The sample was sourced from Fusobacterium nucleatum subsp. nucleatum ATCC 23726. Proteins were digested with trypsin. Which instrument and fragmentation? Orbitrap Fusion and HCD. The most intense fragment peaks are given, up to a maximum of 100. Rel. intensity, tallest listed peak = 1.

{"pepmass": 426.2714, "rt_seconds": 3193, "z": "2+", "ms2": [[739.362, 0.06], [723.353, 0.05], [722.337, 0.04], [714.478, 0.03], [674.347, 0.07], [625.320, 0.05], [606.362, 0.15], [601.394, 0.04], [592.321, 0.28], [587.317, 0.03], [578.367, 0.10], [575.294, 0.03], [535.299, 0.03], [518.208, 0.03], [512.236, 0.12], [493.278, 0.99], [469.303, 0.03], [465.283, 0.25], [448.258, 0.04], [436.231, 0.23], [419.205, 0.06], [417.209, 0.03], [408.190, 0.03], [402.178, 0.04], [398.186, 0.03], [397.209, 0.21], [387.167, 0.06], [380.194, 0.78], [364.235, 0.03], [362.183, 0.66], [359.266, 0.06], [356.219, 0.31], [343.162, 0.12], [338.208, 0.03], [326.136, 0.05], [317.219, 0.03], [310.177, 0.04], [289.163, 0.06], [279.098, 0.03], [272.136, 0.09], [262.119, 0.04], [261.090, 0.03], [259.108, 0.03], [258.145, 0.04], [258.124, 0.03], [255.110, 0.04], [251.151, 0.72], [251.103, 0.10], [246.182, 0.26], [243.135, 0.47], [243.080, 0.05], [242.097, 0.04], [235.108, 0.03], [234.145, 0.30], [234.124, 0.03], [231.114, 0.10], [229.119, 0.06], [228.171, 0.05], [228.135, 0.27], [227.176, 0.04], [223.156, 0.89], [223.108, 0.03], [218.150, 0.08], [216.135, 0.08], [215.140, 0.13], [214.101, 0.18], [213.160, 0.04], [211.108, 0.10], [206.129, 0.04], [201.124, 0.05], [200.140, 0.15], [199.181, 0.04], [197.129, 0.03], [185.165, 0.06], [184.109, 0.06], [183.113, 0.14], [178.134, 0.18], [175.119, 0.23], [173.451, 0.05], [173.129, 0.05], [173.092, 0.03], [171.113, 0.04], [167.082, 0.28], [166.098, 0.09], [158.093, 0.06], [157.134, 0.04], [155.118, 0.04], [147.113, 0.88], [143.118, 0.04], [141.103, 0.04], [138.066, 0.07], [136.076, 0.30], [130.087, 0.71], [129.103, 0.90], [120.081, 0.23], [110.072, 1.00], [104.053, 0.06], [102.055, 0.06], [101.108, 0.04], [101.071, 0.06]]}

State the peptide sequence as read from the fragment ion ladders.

At charge 2+, a precursor m/z of 426.2714 gives a neutral mass of 850.528 Da.

Beginning at water plus a proton (19.018), read the y ions from the C-terminus:
y1 147.113: +128.095 = K
y2 246.182: +99.069 = V
y3 359.266: +113.084 = L/I
y5 601.394: +242.128 = possibly E + L/I, or K + N (order not shown)
y6 714.478: +113.084 = L/I
MH+ exceeds the last y ion by 137.06, corresponding to H

b series, read from the N-terminus, beginning at a proton (1.007):
b2 251.151: +250.144 = possibly H + L/I (order not shown)
b3 380.194: +129.043 = E
b4 493.278: +113.084 = L/I
b5 606.362: +113.084 = L/I
Gap from the last b ion to MH+ - H2O: 227.16 = possibly K + V (order not shown)

The peptide in the match is HIEIIVK, at 850.528 Da by calculation. Telling L from I takes more than these masses.

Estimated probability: 0.99
Assignments:
101.108,Imm-K
102.055,Imm-E
110.072,Imm-H
129.103,y1-18
130.087,y1-17
147.113,y1
185.165,int IV-28
199.181,int II-28
213.160,int IV
215.140,int IE-28
223.156,a2
227.176,int II
228.171,y2-18
243.135,int IE
246.182,y2
251.151,b2
338.208,int IEI-18
356.219,int IEI
359.266,y3
362.183,b3-18
380.194,b3
465.283,a4
469.303,int IEII
493.278,b4
578.367,a5
601.394,y5
606.362,b5
714.478,y6